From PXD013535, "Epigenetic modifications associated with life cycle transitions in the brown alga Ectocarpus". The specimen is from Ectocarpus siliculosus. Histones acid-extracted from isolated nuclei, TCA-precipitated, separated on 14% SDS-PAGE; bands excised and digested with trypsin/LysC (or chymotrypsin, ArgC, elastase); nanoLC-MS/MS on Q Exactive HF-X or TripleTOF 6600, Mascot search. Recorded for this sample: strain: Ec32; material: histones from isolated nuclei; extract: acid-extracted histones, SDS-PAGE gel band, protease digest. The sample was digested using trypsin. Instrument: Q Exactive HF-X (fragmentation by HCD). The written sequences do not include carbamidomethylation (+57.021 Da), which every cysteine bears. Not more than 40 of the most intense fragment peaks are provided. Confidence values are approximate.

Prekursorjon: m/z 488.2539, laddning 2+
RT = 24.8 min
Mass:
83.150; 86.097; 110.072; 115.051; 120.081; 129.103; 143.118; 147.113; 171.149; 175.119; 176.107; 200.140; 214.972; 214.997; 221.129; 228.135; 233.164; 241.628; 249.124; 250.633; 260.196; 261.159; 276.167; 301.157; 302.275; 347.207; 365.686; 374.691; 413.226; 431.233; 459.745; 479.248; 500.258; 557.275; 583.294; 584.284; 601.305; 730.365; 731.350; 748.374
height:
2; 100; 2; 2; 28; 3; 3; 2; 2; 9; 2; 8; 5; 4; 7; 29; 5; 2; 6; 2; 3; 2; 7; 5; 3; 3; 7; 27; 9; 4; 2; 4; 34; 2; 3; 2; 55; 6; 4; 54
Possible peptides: {"GGIFTSHTR": "99%"}
Mods: none | Chemical formula: C42H66N14O13 | Calculated mass: 974.4934 Da | Precursor error: -0.1 ppm | Matched intensity: 93% | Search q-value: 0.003 | Measured neutral mass: 974.493 Da | Order not shown by the fragments: none
Annotation:
m/z 175.119: y1
m/z 276.167: y2
m/z 413.226: y3
m/z 500.258: y4
m/z 250.633: y4++
m/z 601.305: y5
m/z 301.157: y5++
m/z 748.374: y6
m/z 374.691: y6++
m/z 431.233: y7++
m/z 459.745: y8++
m/z 115.051: b2
m/z 228.135: b3
m/z 241.628: y4-H2O++
m/z 583.294: y5-H2O
m/z 584.284: y5-NH3
m/z 730.365: y6-H2O
m/z 731.350: y6-NH3
m/z 365.686: y6-H2O++
m/z 200.140: a3
m/z 479.248: precursor-H2O++
m/z 221.129: internal-FT-CO
m/z 233.164: internal-IF-CO
m/z 249.124: internal-FT
m/z 261.159: internal-IF
m/z 86.097: imm L/I
m/z 110.072: imm H
m/z 120.081: imm F